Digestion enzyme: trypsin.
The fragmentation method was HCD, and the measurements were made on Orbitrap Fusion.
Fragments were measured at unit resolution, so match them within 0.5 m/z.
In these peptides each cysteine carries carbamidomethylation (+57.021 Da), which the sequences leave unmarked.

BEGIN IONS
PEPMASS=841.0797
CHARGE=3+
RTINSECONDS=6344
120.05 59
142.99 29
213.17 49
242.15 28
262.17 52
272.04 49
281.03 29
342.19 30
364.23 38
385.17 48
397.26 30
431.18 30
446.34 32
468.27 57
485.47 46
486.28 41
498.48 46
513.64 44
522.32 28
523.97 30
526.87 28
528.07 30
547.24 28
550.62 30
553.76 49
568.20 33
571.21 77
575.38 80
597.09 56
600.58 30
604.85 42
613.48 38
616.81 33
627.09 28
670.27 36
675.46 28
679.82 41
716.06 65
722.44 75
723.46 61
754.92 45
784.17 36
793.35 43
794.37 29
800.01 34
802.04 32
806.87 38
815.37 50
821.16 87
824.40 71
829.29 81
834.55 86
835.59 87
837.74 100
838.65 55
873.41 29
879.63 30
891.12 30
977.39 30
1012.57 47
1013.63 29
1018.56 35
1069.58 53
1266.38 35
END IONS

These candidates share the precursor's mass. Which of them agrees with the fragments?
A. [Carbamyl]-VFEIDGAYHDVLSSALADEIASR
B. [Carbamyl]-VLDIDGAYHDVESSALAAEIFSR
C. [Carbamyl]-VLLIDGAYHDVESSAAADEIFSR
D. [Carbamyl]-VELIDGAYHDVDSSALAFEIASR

[Carbamyl]-VELIDGAYHDVDSSALAFEIASR, listed as D. b and y ions with a match: 7 for A, 7 for B, 7 for C and 16 for D.

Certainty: very likely
Annotated peaks: y5 575.38, y6 722.44, imm(F) 120.05, y2 262.17, b3 385.17, y19 2+ 1012.57, y7 793.35, b5 613.48, y4 446.34, y16 2+ 891.12, y9 977.39, b1 142.99, y19 3+ 675.46